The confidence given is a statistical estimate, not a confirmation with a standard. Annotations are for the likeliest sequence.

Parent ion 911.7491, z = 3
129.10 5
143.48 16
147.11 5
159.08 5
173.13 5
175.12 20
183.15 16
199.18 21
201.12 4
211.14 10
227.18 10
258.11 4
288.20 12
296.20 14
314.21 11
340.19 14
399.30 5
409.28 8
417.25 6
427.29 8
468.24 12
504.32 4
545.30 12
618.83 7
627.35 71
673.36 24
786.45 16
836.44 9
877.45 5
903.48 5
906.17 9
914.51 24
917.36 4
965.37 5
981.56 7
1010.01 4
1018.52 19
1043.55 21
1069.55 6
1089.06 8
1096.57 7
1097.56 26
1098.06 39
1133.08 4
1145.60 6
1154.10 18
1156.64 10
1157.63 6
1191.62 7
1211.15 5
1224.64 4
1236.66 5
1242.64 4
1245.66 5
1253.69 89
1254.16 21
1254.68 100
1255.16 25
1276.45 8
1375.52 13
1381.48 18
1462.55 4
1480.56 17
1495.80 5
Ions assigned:
175.12,y1 +R
288.20,y2 +I
417.25,y3 +E
545.30,y4 +Q
673.36,y5 +Q
786.45,y6 +I
914.51,y7 +Q
1043.55,y8 +E
1156.64,y9 +L
1253.69,y10 +P
627.35,y10++
965.37,b9
1381.48,b12 +EDD[+57.0215]
1480.56,b13 +V
1236.66,y10-NH3
618.83,y10-NH3++
1462.55,b13-H2O
340.19,internal PLE
468.24,internal PLEQ
Top hit: MWSGEDSTAEDD[+57.0215]VPLEQIQQEIR 20%; else MWSGEDSTAED[+57.0215]DVPLEQIQQEIR 20%; else MWSGEDSTAE[+57.0215]DDVPLEQIQQEIR 15%; else [+57.0215]-MWSGEDSTAEDDVPLEQIQQEIR 10%
The peaks do not settle the modification site.

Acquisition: The material is from Caenorhabditis elegans. Sample conditions: treatment: BS3 cross-linking; dose: 0.5 mM BS3; extract: in-gel trypsin digest of cross-linked bands. Digested with trypsin. Analysis was carried out on Orbitrap Ascend.